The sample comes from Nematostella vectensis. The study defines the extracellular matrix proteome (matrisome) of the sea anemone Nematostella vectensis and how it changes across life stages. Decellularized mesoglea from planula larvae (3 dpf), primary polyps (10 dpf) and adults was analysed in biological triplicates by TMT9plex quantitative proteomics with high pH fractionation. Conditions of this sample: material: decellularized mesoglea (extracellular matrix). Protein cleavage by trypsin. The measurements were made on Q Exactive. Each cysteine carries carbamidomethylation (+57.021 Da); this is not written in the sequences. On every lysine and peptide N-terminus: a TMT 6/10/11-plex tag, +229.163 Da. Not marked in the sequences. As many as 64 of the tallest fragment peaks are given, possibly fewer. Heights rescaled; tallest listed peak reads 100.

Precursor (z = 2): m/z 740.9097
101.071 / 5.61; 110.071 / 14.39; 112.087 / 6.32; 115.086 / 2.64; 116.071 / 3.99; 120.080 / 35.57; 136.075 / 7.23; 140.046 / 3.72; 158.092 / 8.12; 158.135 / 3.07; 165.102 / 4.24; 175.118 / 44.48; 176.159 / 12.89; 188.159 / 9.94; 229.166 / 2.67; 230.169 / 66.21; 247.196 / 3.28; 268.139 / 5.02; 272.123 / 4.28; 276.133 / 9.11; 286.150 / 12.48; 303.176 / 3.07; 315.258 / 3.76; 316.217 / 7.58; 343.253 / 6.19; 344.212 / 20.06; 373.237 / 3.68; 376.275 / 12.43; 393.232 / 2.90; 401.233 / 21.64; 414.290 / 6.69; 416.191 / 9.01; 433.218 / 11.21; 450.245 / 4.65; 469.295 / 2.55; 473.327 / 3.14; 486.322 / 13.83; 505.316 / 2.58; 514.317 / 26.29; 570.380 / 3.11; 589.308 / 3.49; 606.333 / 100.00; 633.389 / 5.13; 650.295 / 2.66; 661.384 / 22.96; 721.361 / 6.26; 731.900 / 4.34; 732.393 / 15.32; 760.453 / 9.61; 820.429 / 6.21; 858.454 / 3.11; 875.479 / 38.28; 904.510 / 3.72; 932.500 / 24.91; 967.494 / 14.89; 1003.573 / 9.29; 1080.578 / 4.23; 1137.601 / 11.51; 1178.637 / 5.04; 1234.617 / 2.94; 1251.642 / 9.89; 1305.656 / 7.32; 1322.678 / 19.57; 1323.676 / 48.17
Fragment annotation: 101.071 imm. Q | 112.087 imm. R-NH3 | 120.080 imm. F | 158.092 y1-NH3+ | 175.118 y1+ | 230.169 cleaved tag | 272.123 int(VDG) | 276.133 int(FQ) | 286.150 y2-NH3+ | 303.176 y2+ | 316.217 a1+ | 344.212 b1+ | 373.237 a2+ | 401.233 b2+ | 433.218 y3-NH3+ | 450.245 y3+ | 486.322 a3+ | 514.317 b3+ | 589.308 y5-NH3+ | 606.333 y5+ | 633.389 a4+ | 661.384 b4+ | 721.361 y6+ | 731.900 p-H2O++ | 732.393 p-NH3++ | 760.453 b5+ | 820.429 y7+ | 858.454 b6-NH3+ | 875.479 b6+ | 904.510 a7+ | 932.500 b7+ | 967.494 y8+ | 1080.578 y9+ | 1137.601 y10+ | 1178.637 b9+
Potential peptides: {"NGIFVDGVFQR": "99%"}
Mods: only the fixed ones
Calculated mass: 1479.8037 Da
Mass error: +0.8 ppm
Bonds covered: 10 of 10
Source protein: FHA domain-containing protein (NEMVEDRAFT_v1g118153, A7SH29)
Precursor neutral mass: 1479.805 Da